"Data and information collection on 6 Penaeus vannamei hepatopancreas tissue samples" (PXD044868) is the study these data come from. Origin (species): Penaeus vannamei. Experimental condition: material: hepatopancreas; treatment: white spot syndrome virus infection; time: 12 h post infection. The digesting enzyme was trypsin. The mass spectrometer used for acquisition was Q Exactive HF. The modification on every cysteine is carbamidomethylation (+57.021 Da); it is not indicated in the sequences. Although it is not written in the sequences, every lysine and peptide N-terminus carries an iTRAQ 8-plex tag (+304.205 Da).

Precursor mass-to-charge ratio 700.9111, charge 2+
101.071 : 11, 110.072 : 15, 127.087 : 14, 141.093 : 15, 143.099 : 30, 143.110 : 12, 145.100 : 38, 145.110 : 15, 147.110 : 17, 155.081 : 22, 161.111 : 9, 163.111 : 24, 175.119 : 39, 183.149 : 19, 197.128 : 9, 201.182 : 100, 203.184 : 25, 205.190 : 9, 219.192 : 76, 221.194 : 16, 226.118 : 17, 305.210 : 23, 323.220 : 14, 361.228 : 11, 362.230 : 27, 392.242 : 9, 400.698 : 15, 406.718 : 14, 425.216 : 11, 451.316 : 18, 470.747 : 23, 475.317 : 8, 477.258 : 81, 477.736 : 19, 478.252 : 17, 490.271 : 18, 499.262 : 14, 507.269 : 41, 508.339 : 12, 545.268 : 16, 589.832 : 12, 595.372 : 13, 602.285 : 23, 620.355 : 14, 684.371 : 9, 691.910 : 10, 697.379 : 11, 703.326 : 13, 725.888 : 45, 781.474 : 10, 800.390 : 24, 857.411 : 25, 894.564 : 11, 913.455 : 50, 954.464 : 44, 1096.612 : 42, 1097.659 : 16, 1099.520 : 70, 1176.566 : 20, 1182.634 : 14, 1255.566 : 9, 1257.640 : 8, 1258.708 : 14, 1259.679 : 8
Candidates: {"SDISVSGK": "moderate, 80%"}
Neutral mass: 1399.808 Da
Peaks accounted for: 451.316 = y1; 508.339 = y2; 595.372 = y3; 781.474 = y5; 894.564 = y6; 392.242 = b1; 507.269 = b2; 620.355 = b3; 691.910 = p-H2O++; 305.210 = intact tag